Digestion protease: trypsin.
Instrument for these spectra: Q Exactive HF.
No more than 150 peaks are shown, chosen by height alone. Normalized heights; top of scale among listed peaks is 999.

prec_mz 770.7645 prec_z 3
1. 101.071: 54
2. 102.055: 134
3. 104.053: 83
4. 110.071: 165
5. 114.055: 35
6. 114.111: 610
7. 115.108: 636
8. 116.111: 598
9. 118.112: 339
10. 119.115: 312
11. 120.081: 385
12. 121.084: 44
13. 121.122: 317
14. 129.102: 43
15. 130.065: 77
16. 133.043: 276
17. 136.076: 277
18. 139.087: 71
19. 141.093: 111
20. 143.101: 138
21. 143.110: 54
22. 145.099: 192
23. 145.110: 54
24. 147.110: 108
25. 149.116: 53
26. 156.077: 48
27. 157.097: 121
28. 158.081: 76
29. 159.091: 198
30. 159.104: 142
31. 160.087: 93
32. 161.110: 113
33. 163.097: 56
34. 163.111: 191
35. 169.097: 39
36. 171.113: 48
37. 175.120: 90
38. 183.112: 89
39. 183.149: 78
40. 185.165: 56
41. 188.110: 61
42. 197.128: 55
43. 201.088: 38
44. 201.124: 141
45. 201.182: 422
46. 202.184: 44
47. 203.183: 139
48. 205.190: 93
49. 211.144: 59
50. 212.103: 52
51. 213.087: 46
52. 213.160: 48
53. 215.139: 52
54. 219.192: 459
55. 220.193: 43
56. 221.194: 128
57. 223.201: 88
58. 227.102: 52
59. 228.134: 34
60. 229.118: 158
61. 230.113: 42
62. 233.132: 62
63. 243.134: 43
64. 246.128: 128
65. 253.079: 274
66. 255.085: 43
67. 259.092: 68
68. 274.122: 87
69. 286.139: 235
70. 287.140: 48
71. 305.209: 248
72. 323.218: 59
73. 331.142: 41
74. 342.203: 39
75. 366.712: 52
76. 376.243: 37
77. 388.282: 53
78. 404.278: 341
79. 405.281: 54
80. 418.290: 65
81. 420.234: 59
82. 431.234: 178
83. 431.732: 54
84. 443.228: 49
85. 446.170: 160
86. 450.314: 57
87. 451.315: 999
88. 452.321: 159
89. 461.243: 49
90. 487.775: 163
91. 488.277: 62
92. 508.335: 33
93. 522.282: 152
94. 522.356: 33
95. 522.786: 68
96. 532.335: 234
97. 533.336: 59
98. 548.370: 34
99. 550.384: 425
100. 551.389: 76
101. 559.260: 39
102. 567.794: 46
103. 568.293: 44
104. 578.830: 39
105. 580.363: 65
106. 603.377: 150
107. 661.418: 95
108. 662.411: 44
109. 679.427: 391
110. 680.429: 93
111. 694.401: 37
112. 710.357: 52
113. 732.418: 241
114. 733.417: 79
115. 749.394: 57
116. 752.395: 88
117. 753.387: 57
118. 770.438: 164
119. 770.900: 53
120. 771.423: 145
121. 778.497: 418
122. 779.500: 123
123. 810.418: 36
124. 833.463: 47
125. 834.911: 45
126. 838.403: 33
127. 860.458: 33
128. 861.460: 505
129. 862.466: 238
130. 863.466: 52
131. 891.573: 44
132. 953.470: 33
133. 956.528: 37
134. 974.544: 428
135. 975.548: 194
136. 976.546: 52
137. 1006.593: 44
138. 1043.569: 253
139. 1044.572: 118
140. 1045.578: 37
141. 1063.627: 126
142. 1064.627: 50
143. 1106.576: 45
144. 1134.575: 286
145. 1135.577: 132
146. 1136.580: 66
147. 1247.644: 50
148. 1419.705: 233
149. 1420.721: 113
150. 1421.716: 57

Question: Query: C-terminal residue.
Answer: K, lysine.

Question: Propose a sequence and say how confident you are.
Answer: [iTRAQ8plex]-VQAEELC[Carbamidomethyl]IGDIVEVK[iTRAQ8plex]
How sure: 99%

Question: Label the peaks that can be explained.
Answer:
y1: 451.315
y2: 550.384
y3: 679.427
y4: 778.497
y5: 891.573
y6: 1006.593
y7: 1063.627
b1: 404.278
b2: 532.335
b3: 603.377
b4: 732.418
b5: 861.460
b6: 974.544
b7: 1134.575
b8: 1247.644
b10: 1419.705
y3-H2O: 661.418
y3-NH3: 662.411
b6-H2O: 956.528
a5: 833.463
a7: 1106.576
int. IGD: 286.139
int. C[Carbamidomethyl]IG: 331.142
int. IVE: 342.203
int. C[Carbamidomethyl]IGD: 446.170
imm(Q): 101.071
imm(E): 102.055
imm(C(cam)): 133.043
tag ion: 305.209
reporter ion: 114.111
reporter ion: 115.108
reporter ion: 116.111
reporter ion: 118.112
reporter ion: 119.115
reporter ion: 121.122
int. IGD iso1: 287.140
b1 iso1: 405.281
y1 iso1: 452.321
b2 iso1: 533.336
y2 iso1: 551.389
y3 iso1: 680.429
b4 iso1: 733.417
y4 iso1: 779.500
b5 iso1: 862.466
b5 iso2: 863.466
b6 iso1: 975.548
b6 iso2: 976.546
y7 iso1: 1064.627
b7 iso1: 1135.577
b7 iso2: 1136.580